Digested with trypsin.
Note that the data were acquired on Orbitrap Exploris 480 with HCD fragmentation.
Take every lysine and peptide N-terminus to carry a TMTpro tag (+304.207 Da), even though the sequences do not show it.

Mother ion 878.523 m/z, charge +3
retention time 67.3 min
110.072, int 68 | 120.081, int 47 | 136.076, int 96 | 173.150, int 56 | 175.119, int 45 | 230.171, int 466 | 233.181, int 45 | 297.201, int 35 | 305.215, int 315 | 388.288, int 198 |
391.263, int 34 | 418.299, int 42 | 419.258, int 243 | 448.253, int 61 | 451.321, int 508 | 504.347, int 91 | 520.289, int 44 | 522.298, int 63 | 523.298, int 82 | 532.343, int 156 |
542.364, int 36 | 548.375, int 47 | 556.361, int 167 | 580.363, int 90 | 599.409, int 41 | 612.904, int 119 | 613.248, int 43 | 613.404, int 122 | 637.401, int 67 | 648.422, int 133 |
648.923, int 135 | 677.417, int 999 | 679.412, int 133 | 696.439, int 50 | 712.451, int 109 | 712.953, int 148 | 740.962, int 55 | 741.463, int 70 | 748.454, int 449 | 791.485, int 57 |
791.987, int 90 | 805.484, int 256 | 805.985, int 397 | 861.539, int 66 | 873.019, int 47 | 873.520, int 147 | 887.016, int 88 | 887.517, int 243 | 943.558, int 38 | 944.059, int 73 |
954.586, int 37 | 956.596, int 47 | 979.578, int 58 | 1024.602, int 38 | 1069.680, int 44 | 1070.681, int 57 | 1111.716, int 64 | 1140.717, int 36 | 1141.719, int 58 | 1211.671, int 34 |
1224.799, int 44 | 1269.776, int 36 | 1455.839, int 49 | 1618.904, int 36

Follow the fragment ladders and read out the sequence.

The precursor sits at m/z 878.523 with charge 3+, so the neutral mass is 2632.547 Da.

Stepping through the y ions from the C-terminus, beginning from water plus a proton (19.018):
y1 451.321: +432.303 = K(+304.21)
y2 580.363: +129.042 = E
y3 677.417: +97.054 = P
y4 748.454: +71.037 = A
y5 861.539: +113.085 = L/I
y6 1024.602: +163.063 = Y
End of the y ladder to MH+: 1608.95 = residues left unassigned

b series, read from the N-terminus, beginning at a proton (1.007):
b1 419.258: +418.251 = N with the terminal +304.21
b2 532.343: +113.085 = L/I
b3 679.412: +147.069 = F
b4 1111.716: +432.304 = K(+304.21)
b5 1224.799: +113.083 = L/I

Given the precursor mass, the b ion at 1224.799 and the y ion at 1024.602 break bonds that are 385.16 apart: residues left unassigned

So far the sequence reads NLFKL[385.16]YLAPEK, with masses in place of the unread parts. I and L are not distinguished.

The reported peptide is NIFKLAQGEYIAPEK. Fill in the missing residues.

The gap of 385.16 is AQGE, calculated 385.160.
Whole peptide: calculated 2632.541 Da, measured 2632.547.

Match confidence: very high, 99%
Assignments: y3 at 677.417, y1 at 451.321, y4 at 748.454, b9++ isotope at 805.985, cleaved tag at 305.215, b9++ at 805.484, b1 at 419.258, b4++ at 556.361, b2 at 532.343, b7++ isotope at 712.953, b6++ isotope at 648.923, b3 at 679.412, b6++ at 648.422, b5++ isotope at 613.404, b5++ at 612.904, b7++ at 712.451, immonium Y at 136.076, a2 at 504.347, y2 at 580.363, b10++ at 887.016, b11++ isotope at 944.059, b8++ isotope at 741.463, y5 at 861.539, b4 at 1111.716, b8++ at 740.962, immonium F at 120.081, b5 at 1224.799, y6 at 1024.602, b11++ at 943.558, a1 at 391.263